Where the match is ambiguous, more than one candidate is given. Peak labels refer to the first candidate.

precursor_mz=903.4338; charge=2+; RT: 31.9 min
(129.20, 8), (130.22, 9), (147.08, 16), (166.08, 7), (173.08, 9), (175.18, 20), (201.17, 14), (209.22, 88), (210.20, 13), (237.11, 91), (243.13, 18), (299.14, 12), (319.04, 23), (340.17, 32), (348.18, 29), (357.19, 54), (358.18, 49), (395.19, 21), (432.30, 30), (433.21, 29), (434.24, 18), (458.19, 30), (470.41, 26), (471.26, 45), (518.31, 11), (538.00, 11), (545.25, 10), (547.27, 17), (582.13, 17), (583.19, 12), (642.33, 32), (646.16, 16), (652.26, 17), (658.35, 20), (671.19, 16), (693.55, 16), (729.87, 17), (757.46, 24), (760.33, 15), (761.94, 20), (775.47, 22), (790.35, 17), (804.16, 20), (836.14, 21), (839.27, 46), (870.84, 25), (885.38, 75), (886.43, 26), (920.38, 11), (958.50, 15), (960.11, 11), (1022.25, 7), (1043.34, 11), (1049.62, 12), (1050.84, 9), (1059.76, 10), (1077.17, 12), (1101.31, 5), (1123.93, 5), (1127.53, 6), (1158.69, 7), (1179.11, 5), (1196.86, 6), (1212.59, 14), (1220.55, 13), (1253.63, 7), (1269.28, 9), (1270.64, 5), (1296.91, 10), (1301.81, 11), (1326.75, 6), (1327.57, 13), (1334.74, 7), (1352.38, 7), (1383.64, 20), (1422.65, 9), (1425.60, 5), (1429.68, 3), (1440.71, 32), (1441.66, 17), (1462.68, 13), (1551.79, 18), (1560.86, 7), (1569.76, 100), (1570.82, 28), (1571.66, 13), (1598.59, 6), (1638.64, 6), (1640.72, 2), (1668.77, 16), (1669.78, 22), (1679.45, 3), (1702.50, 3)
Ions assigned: 175.18 y(1) +R | 458.19 y(4) +VLA | 1049.62 y(11) | 1212.59 y(12) +Y | 1326.75 y(14) +GG | 1383.64 y(15) +G | 1440.71 y(16) +G | 1569.76 y(17) +E | 1668.77 y(18) +V | 237.11 b(2) +HV | 757.46 b(8) | 920.38 b(9) +Y | 1560.86 b(17) | 1422.65 y(16)-H2O | 348.18 b(3)-H2O | 1429.68 b(16)-H2O | 209.22 a(2) | 395.19 a(4) | 1441.66 y(16) isotope | 1570.82 y(17) isotope
Best match: HVEGGGGYYGGAGADVLAR
Estimated confidence: confident, 99%
PTMs: none | Chemical formula: C78H116N24O26 | Monoisotopic mass: 1804.8493 Da | Error: +2.1 ppm | Intensity explained: 33% | Bond coverage: 11 of 18 | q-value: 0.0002

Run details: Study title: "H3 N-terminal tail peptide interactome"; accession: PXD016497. Source species: Xenopus laevis. The study asks why the histone variant H3.3, and in particular its serine 31, is required for Xenopus gastrulation. Biotinylated H3.3 N-terminal tail peptides (wild type, S31A, phospho-mimic S31D) were used as baits in pull-downs from interphase or mitotic Xenopus egg extracts to identify proteins attracted or repelled by the S31 change. Sample details: material: egg extract; extract: biotinylated H3.3 N-terminal tail peptide pull-down, streptavidin beads. Enzymatic digestion was performed using trypsin. Instrument: Orbitrap Fusion; fragmentation: HCD. Fragment tolerance: 0.5 m/z.